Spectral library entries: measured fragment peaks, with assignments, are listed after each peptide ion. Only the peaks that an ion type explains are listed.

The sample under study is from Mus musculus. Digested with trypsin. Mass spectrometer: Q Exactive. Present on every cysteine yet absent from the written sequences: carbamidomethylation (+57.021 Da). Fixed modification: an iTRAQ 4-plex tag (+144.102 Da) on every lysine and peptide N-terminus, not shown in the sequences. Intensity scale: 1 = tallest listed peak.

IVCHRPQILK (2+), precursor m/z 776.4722
mass=110.071 RelativeIntensity=0.089 id=imm H
mass=145.108 RelativeIntensity=0.780 id=cleaved tag
mass=226.118 RelativeIntensity=0.230 id=PQ internal
mass=230.198 RelativeIntensity=0.254 id=a(1)
mass=258.193 RelativeIntensity=0.493 id=b(1)
mass=291.215 RelativeIntensity=0.985 id=y(1)
mass=298.097 RelativeIntensity=0.105 id=CH internal
mass=339.203 RelativeIntensity=0.152 id=PQI internal
mass=357.262 RelativeIntensity=0.237 id=b(2)
mass=404.299 RelativeIntensity=0.585 id=y(2)
mass=489.298 RelativeIntensity=0.122 id=a(3)
mass=517.292 RelativeIntensity=0.234 id=b(3)
mass=517.383 RelativeIntensity=0.226 id=y(3)
mass=518.287 RelativeIntensity=0.258 id=b(7)^2
mass=553.265 RelativeIntensity=0.069 id=VCHR internal
mass=626.354 RelativeIntensity=0.164 id=a(4)
mass=647.880 RelativeIntensity=0.075 id=y(9)^2
mass=654.353 RelativeIntensity=0.138 id=b(4)
mass=742.495 RelativeIntensity=1.000 id=y(5)
mass=767.960 RelativeIntensity=0.213 id=precursor-NH3^2
mass=793.426 RelativeIntensity=0.384 id=b(5)-NH3
mass=810.453 RelativeIntensity=0.252 id=b(5)
mass=881.570 RelativeIntensity=0.246 id=y(6)-NH3
mass=898.595 RelativeIntensity=0.173 id=y(6)
mass=1035.662 RelativeIntensity=0.248 id=y(7)
mass=1120.652 RelativeIntensity=0.278 id=a(8)
mass=1148.651 RelativeIntensity=0.081 id=b(8)
mass=1178.659 RelativeIntensity=0.119 id=y(8)-NH3
mass=1195.685 RelativeIntensity=0.354 id=y(8)
mass=1233.738 RelativeIntensity=0.283 id=a(9)
mass=1261.730 RelativeIntensity=0.087 id=b(9)
mass=1277.728 RelativeIntensity=0.101 id=y(9)-NH3
mass=1294.753 RelativeIntensity=0.484 id=y(9)
Probability correct: 99%

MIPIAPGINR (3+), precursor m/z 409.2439
mass=112.087 RelativeIntensity=0.037 id=imm R-NH3
mass=127.087 RelativeIntensity=0.050 id=PG-CO internal
mass=143.118 RelativeIntensity=0.082 id=GI-CO internal
mass=145.108 RelativeIntensity=0.259 id=cleaved tag
mass=155.082 RelativeIntensity=0.236 id=PG internal
mass=158.092 RelativeIntensity=0.126 id=y(1)-NH3
mass=171.113 RelativeIntensity=0.036 id=GI internal
mass=175.119 RelativeIntensity=0.402 id=y(1)
mass=183.149 RelativeIntensity=0.069 id=IP-CO internal
mass=211.144 RelativeIntensity=0.054 id=IP internal
mass=248.154 RelativeIntensity=0.139 id=a(1)
mass=268.165 RelativeIntensity=0.080 id=PGI internal
mass=272.135 RelativeIntensity=0.230 id=y(2)-NH3
mass=276.150 RelativeIntensity=0.521 id=b(1)
mass=278.663 RelativeIntensity=0.277 id=y(5)^2
mass=289.162 RelativeIntensity=0.099 id=y(2)
mass=361.239 RelativeIntensity=0.079 id=a(2)
mass=382.208 RelativeIntensity=0.057 id=PGIN internal
mass=389.234 RelativeIntensity=1.000 id=b(2)
mass=402.245 RelativeIntensity=0.132 id=y(3)
mass=442.240 RelativeIntensity=0.082 id=y(4)-NH3
mass=459.267 RelativeIntensity=0.973 id=y(4)
mass=486.287 RelativeIntensity=0.153 id=b(3)
mass=539.293 RelativeIntensity=0.121 id=y(5)-NH3
mass=556.320 RelativeIntensity=0.793 id=y(5)
mass=571.377 RelativeIntensity=0.063 id=a(4)
mass=599.371 RelativeIntensity=0.149 id=b(4)
mass=627.357 RelativeIntensity=0.093 id=y(6)
Probability correct: 99%

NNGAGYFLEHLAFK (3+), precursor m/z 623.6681
mass=110.071 RelativeIntensity=0.421 id=imm H
mass=120.081 RelativeIntensity=0.382 id=imm F
mass=136.076 RelativeIntensity=0.298 id=imm Y
mass=145.109 RelativeIntensity=0.319 id=cleaved tag
mass=291.215 RelativeIntensity=1.000 id=y(1)
mass=380.234 RelativeIntensity=0.068 id=y(5)^2
mass=438.283 RelativeIntensity=0.300 id=y(2)
mass=501.253 RelativeIntensity=0.073 id=b(4)
mass=509.320 RelativeIntensity=0.451 id=y(3)
mass=558.275 RelativeIntensity=0.205 id=b(5)
mass=693.343 RelativeIntensity=0.143 id=a(6)
mass=721.338 RelativeIntensity=0.320 id=b(6)
mass=759.464 RelativeIntensity=0.115 id=y(5)
mass=868.408 RelativeIntensity=0.275 id=b(7)
mass=981.487 RelativeIntensity=0.106 id=b(8)
mass=1110.530 RelativeIntensity=0.168 id=b(9)
Probability correct: 99%

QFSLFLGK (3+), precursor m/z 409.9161
mass=120.081 RelativeIntensity=0.874 id=imm F
mass=145.108 RelativeIntensity=0.101 id=cleaved tag
mass=245.173 RelativeIntensity=0.043 id=a(1)
mass=273.168 RelativeIntensity=0.234 id=b(1)
mass=291.215 RelativeIntensity=0.179 id=y(1)
mass=330.227 RelativeIntensity=0.012 id=y(2)-H2O
mass=348.236 RelativeIntensity=1.000 id=y(2)
mass=392.241 RelativeIntensity=0.022 id=a(2)
mass=420.236 RelativeIntensity=0.113 id=b(2)
mass=461.321 RelativeIntensity=0.300 id=y(3)
mass=479.274 RelativeIntensity=0.068 id=a(3)
mass=489.258 RelativeIntensity=0.439 id=b(3)-H2O
mass=507.269 RelativeIntensity=0.290 id=b(3)
mass=592.358 RelativeIntensity=0.088 id=a(4)
mass=602.343 RelativeIntensity=0.185 id=b(4)-H2O
mass=608.389 RelativeIntensity=0.038 id=y(4)
mass=620.353 RelativeIntensity=0.099 id=b(4)
mass=739.429 RelativeIntensity=0.015 id=a(5)
mass=767.423 RelativeIntensity=0.011 id=b(5)
Probability correct: 99%